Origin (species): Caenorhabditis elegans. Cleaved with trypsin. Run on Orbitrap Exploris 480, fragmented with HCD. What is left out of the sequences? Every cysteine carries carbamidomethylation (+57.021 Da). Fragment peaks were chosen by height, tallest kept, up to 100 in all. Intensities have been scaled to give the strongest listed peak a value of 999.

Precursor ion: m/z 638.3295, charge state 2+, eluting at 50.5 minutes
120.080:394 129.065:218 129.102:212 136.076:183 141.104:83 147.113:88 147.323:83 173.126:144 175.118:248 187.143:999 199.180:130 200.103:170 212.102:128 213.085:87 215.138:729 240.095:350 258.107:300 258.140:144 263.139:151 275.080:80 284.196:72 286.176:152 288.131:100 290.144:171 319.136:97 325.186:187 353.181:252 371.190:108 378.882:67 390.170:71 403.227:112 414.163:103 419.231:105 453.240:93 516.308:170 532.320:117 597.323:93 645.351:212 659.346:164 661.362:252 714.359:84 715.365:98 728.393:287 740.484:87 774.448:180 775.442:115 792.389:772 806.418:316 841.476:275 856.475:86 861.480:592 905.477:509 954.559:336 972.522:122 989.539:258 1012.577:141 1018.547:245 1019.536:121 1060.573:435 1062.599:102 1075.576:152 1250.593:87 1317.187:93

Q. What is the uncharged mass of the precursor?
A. First m/z − 1.00728, then × 2: 1274.644 Da.

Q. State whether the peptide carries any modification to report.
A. Yes. Modification list: oxidation on M5.

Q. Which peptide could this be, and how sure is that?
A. EQLIM[Oxidation]ELIDR
Match confidence: good

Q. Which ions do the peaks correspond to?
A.
175.12	y1
240.10	b2-H2O
258.11	b2
290.14	y2
353.18	b3-H2O
371.19	b3
403.23	y3
453.24	y7++
516.31	y4
645.35	y5
728.39	y6-CH4SO
792.39	y6
841.48	y7-CH4SO
905.48	y7
954.56	y8-CH4SO
1018.55	y8

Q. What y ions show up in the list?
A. y1, y2, y3, y4, y5, y6, y7 and y8.

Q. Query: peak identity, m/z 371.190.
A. m/z 371.190 is b3: the first 3 residues (EQL), charge 1+.

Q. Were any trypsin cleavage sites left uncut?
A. None present.

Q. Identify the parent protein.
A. Mediator of RNA polymerase II transcription subunit 23 (sur-2, Q10669), residues 1101 to 1110.